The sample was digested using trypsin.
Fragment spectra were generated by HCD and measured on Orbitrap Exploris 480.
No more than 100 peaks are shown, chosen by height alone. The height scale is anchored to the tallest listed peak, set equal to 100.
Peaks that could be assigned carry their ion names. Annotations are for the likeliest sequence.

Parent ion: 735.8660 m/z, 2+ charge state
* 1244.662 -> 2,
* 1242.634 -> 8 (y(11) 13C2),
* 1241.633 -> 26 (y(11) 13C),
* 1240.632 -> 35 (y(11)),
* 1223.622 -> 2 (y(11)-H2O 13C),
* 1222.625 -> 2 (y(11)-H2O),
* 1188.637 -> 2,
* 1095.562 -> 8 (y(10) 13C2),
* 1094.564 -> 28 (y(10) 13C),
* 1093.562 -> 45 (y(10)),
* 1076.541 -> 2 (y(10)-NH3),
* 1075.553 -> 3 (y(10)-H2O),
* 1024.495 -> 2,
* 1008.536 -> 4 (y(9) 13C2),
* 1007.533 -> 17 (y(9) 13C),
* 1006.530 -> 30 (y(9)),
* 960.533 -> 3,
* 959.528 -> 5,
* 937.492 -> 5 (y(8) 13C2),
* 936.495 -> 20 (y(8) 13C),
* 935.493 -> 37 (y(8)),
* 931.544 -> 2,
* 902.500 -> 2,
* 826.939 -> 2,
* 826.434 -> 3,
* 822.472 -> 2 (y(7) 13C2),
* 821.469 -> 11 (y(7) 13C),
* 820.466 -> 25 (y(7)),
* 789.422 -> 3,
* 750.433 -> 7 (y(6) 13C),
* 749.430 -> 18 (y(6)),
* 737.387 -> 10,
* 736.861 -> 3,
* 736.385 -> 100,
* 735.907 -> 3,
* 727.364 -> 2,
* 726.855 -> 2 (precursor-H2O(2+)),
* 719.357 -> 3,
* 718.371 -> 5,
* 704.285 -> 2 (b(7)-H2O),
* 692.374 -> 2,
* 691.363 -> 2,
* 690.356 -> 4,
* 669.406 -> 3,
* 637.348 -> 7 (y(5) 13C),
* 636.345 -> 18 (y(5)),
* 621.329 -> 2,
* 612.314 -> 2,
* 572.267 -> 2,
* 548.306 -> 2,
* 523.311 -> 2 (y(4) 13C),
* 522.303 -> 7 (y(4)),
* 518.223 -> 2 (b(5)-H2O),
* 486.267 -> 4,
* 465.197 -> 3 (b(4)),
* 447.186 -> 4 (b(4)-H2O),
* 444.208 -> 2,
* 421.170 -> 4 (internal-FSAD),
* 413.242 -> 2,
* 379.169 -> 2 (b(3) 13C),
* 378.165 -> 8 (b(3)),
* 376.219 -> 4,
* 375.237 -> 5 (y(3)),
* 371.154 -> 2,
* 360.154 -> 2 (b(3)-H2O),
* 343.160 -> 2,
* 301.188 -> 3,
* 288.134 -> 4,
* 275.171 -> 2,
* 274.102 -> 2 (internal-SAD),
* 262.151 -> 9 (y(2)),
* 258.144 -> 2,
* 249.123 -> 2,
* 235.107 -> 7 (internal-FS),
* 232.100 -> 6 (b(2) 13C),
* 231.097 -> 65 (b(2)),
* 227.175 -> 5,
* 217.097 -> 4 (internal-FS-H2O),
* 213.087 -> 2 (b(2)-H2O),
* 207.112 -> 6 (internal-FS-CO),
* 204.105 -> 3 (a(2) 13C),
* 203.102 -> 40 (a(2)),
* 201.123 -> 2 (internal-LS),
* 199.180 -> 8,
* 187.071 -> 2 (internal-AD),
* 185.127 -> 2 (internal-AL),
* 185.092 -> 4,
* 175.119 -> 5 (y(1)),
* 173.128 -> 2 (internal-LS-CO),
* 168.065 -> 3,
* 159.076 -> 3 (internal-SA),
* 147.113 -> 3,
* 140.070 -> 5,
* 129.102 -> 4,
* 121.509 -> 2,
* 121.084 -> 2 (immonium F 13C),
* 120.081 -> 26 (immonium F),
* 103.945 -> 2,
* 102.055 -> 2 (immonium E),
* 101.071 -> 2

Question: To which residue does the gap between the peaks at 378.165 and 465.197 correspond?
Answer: They sit 87.032 apart, and that matches serine (S) (residue mass 87.032).

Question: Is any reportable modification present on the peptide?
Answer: None to report.

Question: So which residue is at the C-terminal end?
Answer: Arginine [R].

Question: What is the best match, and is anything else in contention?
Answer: TEFSADALNFLSR (prob. 0.99)